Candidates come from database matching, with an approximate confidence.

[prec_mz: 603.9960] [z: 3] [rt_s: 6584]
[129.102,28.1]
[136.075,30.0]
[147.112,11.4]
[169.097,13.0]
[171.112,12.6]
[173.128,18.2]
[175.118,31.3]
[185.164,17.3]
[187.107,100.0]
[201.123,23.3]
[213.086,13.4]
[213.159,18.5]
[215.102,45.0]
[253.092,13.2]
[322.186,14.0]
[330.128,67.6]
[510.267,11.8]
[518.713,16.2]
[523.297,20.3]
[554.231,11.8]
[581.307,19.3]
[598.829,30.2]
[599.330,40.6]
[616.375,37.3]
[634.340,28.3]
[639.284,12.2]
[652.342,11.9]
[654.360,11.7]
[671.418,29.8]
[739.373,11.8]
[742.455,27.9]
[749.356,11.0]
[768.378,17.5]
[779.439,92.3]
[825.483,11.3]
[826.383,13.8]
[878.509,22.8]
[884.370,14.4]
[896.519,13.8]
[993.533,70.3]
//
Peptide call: no reliable match
Observed mass: 1808.966 Da

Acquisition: Species in the dataset: Homo sapiens and Mus musculus. Enzyme used for proteolysis: trypsin. The data come from Q Exactive.